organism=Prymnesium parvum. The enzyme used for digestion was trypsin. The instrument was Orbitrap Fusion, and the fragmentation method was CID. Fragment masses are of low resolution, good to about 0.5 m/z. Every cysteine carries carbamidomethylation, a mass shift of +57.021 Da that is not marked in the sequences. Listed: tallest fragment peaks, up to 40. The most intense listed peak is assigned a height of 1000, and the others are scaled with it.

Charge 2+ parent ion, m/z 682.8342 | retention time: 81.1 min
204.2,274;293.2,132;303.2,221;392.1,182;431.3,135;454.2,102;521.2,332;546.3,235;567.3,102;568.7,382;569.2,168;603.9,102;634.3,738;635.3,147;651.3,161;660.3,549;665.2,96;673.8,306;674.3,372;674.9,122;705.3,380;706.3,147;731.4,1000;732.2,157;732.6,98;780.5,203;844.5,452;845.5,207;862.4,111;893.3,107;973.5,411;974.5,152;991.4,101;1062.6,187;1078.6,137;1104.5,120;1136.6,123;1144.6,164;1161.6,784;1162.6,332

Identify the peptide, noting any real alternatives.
{"DLYELANDQVGK": 0.99}

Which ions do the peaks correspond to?
204.2 is y2, 303.2 is y3, 431.3 is y4, 546.3 is y5, 660.3 is y6, 731.4 is y7, 844.5 is y8, 973.5 is y9, 1136.6 is y10, 568.7 is y10^2, 392.1 is b3, 521.2 is b4, 634.3 is b5, 705.3 is b6, 1062.6 is b9, 1161.6 is b10, 1144.6 is b10-NH3, 674.3 is precursor-H2O^2, 635.3 is b5 13C, 706.3 is b6 13C, 732.2 is y7 13C, 845.5 is y8 13C, 974.5 is y9 13C, 1162.6 is b10 13C

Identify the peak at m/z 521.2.
What appears at m/z 521.2 is b4, namely the first 4 residues (DLYE), charge 1+.